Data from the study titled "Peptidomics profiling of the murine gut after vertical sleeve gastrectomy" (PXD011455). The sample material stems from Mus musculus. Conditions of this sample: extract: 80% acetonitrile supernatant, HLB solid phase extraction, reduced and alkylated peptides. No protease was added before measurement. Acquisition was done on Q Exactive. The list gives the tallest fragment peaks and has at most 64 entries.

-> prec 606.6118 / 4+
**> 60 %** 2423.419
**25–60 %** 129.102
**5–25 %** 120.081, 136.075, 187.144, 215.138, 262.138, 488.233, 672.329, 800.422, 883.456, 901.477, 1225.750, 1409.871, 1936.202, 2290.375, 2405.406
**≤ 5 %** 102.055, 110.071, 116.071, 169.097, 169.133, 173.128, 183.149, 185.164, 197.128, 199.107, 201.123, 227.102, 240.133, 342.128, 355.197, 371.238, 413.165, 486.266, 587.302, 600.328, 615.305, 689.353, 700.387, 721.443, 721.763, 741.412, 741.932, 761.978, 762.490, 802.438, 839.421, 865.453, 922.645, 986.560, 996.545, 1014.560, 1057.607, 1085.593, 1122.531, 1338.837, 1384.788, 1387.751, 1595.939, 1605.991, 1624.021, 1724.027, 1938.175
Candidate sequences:
#1 TLRDEGKTIAIGKVLKLVPEKD (prob. 99%)
Modifications: none | Theoretical neutral mass: 2422.4159 Da | Mass error: +0.9 ppm | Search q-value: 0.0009 | Observed mass: 2422.418 Da | Order not fixed by the main ion series: T1-L2, G12-V14, P19-E20
Assigned peaks:
262.138,y2 +KD
488.233,y4 +PE
587.302,y5 +V
700.387,y6 +L
1225.750,y11
1338.837,y12 +I
1409.871,y13 +A
761.978,y14(2+) +I
1624.021,y15 +T
1938.175,y18 +EGK
215.138,b2 +TL
371.238,b3 +R
486.266,b4 +D
615.305,b5 +E
672.329,b6 +G
800.422,b7 +K
901.477,b8 +T
1014.560,b9 +I
1085.593,b10 +A
741.932,b14(2+)
1595.939,b15 +L
1724.027,b16 +K
1936.202,b18 +LV
721.443,b20(3+) +PE
2290.375,b21 +K
1605.991,y15-H2O
197.128,b2-H2O
883.456,b8-H2O
996.545,b9-H2O
187.144,a2
986.560,a9
2423.419,p
199.107,int. PE-CO
227.102,int. PE
355.197,int. PEK
102.055,imm E